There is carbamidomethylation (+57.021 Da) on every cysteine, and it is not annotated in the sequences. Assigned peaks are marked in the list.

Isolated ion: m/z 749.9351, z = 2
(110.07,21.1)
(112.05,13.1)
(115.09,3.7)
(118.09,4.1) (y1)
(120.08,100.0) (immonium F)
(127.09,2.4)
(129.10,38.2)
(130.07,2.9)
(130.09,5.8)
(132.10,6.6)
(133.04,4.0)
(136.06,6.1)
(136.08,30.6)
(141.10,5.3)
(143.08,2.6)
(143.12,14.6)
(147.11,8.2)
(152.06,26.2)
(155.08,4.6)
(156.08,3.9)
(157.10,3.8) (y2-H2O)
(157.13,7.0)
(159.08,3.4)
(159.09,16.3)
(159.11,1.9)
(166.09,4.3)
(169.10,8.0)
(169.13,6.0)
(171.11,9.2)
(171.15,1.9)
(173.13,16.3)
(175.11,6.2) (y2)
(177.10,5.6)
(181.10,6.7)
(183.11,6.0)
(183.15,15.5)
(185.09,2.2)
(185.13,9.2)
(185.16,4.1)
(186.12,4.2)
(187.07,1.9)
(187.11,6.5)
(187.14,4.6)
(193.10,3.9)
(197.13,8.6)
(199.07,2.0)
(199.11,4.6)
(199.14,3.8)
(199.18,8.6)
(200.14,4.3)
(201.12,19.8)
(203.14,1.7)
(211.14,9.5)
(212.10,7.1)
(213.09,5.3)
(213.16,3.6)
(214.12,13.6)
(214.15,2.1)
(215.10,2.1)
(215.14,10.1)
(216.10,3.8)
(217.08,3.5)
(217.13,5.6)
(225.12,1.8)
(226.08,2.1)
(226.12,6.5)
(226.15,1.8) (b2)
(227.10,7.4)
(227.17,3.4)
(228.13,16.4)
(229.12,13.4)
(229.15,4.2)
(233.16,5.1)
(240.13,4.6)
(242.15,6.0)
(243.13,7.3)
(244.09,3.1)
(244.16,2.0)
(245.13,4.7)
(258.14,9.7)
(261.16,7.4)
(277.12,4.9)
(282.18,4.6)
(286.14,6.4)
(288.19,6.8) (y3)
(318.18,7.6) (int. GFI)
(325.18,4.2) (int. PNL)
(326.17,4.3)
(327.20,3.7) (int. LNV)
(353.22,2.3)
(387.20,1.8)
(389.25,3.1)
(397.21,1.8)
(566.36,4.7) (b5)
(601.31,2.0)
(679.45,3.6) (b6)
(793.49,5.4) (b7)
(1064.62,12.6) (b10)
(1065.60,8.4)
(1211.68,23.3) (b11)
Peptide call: KPNLILNVDGFIGV (highly likely)
Modified residues: none
Monoisotopic mass: 1497.8555 Da
Mass error: +0.1 ppm
Explained intensity: 24%
Bond coverage: 8 of 13
From protein: ATP-citrate synthase (Acly, Q91V92)
Organism: Mus musculus
Observed mass: 1497.856 Da
Peptide ends: one end was not made by the enzyme
Residues whose order the peaks leave open: K1-P2, N3-I5, V8-G10

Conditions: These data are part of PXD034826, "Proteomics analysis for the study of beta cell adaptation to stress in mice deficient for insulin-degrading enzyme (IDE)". The material is from Mus musculus. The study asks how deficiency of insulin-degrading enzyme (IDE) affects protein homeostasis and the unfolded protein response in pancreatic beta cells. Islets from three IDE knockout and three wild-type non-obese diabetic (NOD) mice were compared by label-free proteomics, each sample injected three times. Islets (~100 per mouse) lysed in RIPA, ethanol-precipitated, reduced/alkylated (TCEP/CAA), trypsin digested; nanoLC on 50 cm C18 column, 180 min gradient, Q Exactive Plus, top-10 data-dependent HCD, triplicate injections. Conditions of this sample: strain: NOD; material: pancreatic islets. Proteolysis: trypsin. Processing: isotope clusters collapsed and converted to charge 1; other peaks left as measured.